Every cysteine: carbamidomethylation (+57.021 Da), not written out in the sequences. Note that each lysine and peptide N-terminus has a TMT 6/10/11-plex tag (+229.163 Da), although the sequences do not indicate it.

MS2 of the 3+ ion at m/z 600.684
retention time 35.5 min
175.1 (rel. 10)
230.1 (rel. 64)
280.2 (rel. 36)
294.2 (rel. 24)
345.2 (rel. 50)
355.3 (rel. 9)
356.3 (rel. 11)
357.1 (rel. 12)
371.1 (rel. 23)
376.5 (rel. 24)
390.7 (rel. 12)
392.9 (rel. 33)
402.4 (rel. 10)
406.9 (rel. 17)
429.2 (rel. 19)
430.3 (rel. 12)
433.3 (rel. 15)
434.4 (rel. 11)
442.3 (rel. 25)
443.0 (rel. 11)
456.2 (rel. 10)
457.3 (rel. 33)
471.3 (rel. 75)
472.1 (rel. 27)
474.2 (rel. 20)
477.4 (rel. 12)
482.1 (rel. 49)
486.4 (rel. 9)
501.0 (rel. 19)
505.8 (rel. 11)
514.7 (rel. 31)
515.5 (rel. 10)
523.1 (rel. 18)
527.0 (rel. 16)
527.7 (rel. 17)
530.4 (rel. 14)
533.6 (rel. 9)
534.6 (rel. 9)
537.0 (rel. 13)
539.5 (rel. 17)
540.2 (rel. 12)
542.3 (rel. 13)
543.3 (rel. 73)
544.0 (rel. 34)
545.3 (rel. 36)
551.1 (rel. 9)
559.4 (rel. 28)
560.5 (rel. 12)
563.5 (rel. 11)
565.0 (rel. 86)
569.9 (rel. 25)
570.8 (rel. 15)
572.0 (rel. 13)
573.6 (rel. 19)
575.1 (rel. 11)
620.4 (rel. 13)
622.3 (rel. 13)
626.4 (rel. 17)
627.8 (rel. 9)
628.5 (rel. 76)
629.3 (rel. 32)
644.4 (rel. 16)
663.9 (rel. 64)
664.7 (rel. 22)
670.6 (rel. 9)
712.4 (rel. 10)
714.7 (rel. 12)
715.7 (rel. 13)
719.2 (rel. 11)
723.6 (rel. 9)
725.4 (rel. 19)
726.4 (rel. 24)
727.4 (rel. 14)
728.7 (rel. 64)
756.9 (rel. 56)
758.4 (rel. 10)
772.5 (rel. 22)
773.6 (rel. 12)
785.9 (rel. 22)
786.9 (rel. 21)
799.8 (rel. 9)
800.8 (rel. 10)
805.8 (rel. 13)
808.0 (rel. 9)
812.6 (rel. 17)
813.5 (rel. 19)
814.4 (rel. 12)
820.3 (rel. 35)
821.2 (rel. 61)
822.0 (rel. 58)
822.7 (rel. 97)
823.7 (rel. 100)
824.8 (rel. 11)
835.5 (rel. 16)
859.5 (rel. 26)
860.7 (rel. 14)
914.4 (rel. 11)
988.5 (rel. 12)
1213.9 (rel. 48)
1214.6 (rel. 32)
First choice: KPGAESGAVAEGLR (0.99)
Modifications: only the fixed ones
Share of listed intensity explained: 29%
Bond coverage: 12 of 13
Source protein: Uncharacterized protein (PCAL00307_LOCUS2773, A0A7S4E3K9)
Position in protein: 141-154
Observed mass: 1799.030 Da
Labelled peaks:
y_1	175.1
b_1^2	294.2
y_3	345.2
b_4^2	406.9
b_5^2	471.3
y_4	474.2
y_11^2	530.4
b_7^2	543.3
y_5	545.3
y_6-H2O	626.4
b_9^2	628.5
y_6	644.4
b_10^2	663.9
b_11^2	728.7
b_12^2	756.9
y_8	772.5
y_8 isotope	773.6
b_4	812.6
b_13^2	813.5
y_9	859.5
y_10	988.5

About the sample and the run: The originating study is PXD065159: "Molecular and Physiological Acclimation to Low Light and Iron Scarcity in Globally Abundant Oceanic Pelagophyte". The origin of the sample is Pelagomonas calceolata. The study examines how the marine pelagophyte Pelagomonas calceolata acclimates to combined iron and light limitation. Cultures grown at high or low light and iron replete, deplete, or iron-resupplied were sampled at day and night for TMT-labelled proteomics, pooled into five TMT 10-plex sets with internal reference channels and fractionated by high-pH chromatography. Recorded for this sample: strain: CCMP1756; material: cells; medium: Aquil synthetic seawater; mixed conditions: iron replete, deplete and resupply at high and low light, day and night, plus pooled reference; fraction: 9. Digestion enzyme: trypsin. Peptides were fragmented with CID and the spectra were recorded on LTQ Orbitrap Velos. Low-resolution MS/MS; allow 0.5 m/z on fragment masses.